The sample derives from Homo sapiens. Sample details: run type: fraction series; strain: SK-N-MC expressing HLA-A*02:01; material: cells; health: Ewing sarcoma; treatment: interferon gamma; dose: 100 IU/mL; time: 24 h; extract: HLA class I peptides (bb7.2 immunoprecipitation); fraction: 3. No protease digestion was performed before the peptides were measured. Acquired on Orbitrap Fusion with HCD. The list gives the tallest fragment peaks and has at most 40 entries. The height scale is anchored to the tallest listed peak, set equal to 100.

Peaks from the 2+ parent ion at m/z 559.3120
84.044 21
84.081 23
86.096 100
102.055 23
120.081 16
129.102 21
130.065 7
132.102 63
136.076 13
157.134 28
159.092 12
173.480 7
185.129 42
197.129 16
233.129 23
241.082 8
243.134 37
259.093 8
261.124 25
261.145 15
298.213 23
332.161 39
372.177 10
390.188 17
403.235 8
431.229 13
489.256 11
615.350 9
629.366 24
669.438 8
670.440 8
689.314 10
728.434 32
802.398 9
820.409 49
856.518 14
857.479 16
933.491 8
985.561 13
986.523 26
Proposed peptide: ALLPYAVEEL [0.99]
Chemical formula: C53H84N10O16; Precursor mass error: +2.5 ppm; Bonds covered: 6 of 9; Protein: E3 ubiquitin-protein ligase UBR5 (UBR5, O95071); Precursor neutral mass: 1116.609 Da; Order not fixed by the main ion series: A1-L2, P4-A6
Annotation:
84.044  immonium E-H2O
86.096  immonium L/I
102.055  immonium E
132.102  y(1)
136.076  immonium Y
157.134  a(2)
185.129  b(2)
233.129  internal PY-CO
241.082  internal EE-H2O
243.134  y(2)-H2O
259.093  internal EE
261.124  internal PY
261.145  y(2)
298.213  b(3)
332.161  internal PYA
372.177  y(3)-H2O
390.188  y(3)
431.229  internal PYAV
489.256  y(4)
629.366  b(6)
689.314  internal PYAVEE
728.434  b(7)
802.398  y(7)-H2O
820.409  y(7)
857.479  b(8)
933.491  y(8)
986.523  b(9)